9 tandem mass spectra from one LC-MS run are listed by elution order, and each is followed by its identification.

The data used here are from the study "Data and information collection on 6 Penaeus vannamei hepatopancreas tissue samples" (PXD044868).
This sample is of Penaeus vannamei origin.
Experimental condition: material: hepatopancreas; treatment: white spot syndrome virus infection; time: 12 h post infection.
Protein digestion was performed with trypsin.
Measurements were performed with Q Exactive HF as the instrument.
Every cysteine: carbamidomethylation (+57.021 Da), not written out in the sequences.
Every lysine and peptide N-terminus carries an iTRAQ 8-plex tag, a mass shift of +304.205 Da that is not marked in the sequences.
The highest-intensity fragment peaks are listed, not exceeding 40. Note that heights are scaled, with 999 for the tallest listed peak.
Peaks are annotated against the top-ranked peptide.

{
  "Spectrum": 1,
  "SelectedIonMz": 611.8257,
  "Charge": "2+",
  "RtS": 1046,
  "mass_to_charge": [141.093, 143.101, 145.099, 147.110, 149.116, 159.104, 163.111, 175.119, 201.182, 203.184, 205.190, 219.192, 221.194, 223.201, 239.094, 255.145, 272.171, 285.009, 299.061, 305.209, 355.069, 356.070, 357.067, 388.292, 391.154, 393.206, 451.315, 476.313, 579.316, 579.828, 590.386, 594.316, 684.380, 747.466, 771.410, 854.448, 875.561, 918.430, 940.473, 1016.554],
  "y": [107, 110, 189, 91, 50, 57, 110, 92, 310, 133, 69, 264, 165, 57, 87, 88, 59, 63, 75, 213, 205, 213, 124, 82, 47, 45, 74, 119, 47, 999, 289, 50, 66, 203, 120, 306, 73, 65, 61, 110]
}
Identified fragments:
175.119 y(1)+
255.145 y(2)-NH3+
272.171 y(2)+
579.828 precursor-CH4SO++
684.380 y(7)+
771.410 y(8)+
Match: M(ox)SGGNLAPR (confidence 0.90)
Mods: oxidation on M1
Calculated monoisotopic mass: 1221.6443 Da
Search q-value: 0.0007

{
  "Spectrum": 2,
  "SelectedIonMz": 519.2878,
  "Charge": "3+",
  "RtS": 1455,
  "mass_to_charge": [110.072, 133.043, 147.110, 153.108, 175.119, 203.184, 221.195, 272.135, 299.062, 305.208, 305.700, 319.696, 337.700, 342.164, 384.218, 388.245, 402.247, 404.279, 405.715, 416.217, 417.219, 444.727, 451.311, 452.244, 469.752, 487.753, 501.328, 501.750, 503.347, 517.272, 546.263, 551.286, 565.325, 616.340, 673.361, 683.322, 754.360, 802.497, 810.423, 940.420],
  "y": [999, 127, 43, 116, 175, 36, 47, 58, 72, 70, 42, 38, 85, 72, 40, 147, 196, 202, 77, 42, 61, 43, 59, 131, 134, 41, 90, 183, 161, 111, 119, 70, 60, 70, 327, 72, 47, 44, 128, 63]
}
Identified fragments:
110.072 immonium H
175.119 y(1)+
272.135 y(2)-NH3+
342.164 y(5)++
404.279 b(1)+
417.219 y(3)+
503.347 b(2)+
546.263 y(4)+
683.322 y(5)+
754.360 y(6)+
802.497 b(5)+
940.420 y(8)+
Match: VVLGEAHEQNR (confidence 0.99)
Mods: only the fixed ones
Calculated monoisotopic mass: 1554.8421 Da
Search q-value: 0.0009
Organism: Penaeus vannamei

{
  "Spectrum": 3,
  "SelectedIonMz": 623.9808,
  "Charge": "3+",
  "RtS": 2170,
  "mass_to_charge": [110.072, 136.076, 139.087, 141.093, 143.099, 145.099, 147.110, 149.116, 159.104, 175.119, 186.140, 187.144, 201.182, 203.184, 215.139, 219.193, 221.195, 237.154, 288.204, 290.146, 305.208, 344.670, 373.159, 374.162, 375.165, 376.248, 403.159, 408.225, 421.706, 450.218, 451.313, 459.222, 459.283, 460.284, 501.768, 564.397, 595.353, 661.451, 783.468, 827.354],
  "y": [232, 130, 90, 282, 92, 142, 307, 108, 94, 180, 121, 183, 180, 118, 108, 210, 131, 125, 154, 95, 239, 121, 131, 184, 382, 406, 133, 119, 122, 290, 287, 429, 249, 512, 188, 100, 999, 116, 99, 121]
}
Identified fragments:
136.076 immonium Y
175.119 y(1)+
290.146 y(2)+
376.248 b(1)+
783.468 b(5)+
827.354 y(7)+
Match: APPVNPYFTSSDDR (confidence 0.90)
Mods: only the fixed ones
Calculated monoisotopic mass: 1868.9211 Da
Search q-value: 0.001

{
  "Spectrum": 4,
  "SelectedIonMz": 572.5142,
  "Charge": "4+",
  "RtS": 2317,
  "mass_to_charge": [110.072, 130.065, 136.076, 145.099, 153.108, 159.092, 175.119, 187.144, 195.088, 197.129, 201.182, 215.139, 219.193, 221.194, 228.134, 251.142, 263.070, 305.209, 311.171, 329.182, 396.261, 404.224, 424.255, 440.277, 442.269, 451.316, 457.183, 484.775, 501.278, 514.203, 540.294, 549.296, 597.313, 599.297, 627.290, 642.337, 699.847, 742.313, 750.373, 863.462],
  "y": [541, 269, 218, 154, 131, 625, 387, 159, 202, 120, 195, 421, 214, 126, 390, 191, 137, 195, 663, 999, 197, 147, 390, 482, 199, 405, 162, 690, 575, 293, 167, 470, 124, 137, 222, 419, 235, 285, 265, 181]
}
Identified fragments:
110.072 immonium H
136.076 immonium Y
159.092 immonium W
175.119 y(1)+
251.142 y(4)++
404.224 y(3)+
442.269 b(1)+
501.278 y(4)+
Match: HGFDGLDM(ox)DWEYPTQR (confidence 0.90)
Mods: oxidation on M8
Calculated monoisotopic mass: 2286.0318 Da
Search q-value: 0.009

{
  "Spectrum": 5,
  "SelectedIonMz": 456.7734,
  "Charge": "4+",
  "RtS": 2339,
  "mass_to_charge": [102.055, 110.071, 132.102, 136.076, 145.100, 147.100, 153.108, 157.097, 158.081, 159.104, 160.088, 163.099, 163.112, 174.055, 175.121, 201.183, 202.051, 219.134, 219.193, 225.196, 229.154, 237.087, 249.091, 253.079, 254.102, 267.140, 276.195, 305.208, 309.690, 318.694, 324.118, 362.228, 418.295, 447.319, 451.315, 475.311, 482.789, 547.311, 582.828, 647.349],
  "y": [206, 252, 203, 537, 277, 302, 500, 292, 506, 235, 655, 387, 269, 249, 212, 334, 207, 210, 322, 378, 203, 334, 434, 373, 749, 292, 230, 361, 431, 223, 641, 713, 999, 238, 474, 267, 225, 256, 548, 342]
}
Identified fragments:
102.055 immonium E
418.295 b(1)+
451.315 y(1)+
482.789 y(5)++
547.311 y(6)++
582.828 y(7)++
647.349 y(8)++
Match: LLEAEEEVRK (confidence 0.99)
Mods: only the fixed ones
Calculated monoisotopic mass: 1823.0614 Da
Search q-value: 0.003
Organism: Penaeus vannamei

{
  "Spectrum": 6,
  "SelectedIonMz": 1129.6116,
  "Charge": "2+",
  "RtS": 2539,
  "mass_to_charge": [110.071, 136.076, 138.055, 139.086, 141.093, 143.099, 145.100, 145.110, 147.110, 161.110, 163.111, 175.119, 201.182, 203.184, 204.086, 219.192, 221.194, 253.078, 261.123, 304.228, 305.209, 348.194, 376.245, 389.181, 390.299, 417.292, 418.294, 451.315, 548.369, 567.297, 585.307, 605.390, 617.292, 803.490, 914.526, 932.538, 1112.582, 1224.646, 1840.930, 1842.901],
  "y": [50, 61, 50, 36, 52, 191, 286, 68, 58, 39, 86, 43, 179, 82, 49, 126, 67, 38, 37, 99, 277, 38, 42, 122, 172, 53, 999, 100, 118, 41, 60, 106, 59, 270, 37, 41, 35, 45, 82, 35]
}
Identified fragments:
136.076 immonium Y
261.123 int(PY)
305.209 whole tag
389.181 int(PYQ)
390.299 a(1)+
418.294 b(1)+
451.315 y(1)+
548.369 y(2)+
605.390 y(3)+
617.292 int(PYQLD)
803.490 y(5)+
914.526 y(6)-H2O+
932.538 y(6)+
1224.646 y(8)+
1840.930 y(13)+
Match: IPYQLDYEEPTGPK (confidence 0.99)
Mods: only the fixed ones
Calculated monoisotopic mass: 2257.2092 Da
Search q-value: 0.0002
Organism: Penaeus vannamei

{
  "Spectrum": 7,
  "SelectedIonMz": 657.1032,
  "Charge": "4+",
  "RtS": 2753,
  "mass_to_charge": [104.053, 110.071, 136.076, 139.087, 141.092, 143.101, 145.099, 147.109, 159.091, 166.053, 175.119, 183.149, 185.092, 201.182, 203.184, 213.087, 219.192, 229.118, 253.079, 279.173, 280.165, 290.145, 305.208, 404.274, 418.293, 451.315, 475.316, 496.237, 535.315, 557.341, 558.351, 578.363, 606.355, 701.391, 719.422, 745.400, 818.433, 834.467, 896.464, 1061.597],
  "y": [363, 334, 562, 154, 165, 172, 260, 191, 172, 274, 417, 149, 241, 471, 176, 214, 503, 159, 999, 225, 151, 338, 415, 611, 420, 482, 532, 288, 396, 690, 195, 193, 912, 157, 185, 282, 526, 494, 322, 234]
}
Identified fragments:
104.053 immonium M
175.119 y(1)+
279.173 y(5)++
418.293 b(1)+
475.316 b(2)+
557.341 y(5)+
578.363 a(3)+
606.355 b(3)+
745.400 y(7)+
834.467 b(5)+
896.464 y(14)++
Match: LGMLDPDEKDSAGMPLTAR (confidence 0.90)
Mods: only the fixed ones
Calculated monoisotopic mass: 2624.3763 Da
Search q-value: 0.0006
Organism: Penaeus vannamei

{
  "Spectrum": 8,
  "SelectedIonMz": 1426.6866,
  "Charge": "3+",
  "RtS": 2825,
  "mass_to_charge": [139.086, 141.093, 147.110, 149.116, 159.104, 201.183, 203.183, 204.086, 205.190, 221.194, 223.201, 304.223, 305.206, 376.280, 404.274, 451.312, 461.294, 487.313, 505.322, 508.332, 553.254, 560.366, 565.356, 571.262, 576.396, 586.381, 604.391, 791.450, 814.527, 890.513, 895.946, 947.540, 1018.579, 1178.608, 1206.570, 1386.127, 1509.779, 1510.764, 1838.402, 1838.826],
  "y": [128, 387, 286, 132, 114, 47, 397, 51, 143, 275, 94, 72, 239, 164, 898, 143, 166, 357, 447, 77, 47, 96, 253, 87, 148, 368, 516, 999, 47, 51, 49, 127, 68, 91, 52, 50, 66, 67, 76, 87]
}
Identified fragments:
376.280 a(1)+
404.274 b(1)+
451.312 y(1)+
487.313 b(2)-H2O+
505.322 b(2)+
508.332 y(2)+
565.356 y(3)+
576.396 a(3)+
586.381 b(3)-H2O+
604.391 b(3)+
791.450 y(5)+
814.527 b(5)+
890.513 y(6)+
895.946 b(13)++
947.540 y(7)+
1018.579 y(8)+
1178.608 y(9)+
1206.570 b(19)++
1509.779 y(12)+
Match: VTVPIVSDDECRDAYGQSDIEDSMICAGVPEGGK (confidence 0.90)
Mods: only the fixed ones
Calculated monoisotopic mass: 4277.0388 Da
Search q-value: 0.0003

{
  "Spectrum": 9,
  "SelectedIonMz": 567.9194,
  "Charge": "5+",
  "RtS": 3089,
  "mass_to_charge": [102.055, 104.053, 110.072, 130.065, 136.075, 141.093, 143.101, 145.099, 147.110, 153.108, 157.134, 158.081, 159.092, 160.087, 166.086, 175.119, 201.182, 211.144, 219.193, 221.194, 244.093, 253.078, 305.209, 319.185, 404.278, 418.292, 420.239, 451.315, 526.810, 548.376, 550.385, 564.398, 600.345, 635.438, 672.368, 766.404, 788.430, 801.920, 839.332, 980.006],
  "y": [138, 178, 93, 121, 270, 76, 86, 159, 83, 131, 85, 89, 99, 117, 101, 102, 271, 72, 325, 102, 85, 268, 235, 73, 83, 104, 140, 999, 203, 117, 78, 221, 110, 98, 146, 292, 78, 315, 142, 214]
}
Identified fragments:
102.055 immonium E
104.053 immonium M
244.093 int(AGD)
305.209 whole tag
451.315 y(1)+
526.810 b(4)++
564.398 y(2)+
600.345 b(5)++
635.438 y(3)+
672.368 b(7)++
766.404 b(9)++
801.920 b(10)++
980.006 b(14)++
Match: AEDKFSGMGAIAGDIEAIK (confidence 0.99)
Mods: only the fixed ones
Calculated monoisotopic mass: 2834.5616 Da
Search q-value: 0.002
Organism: Penaeus vannamei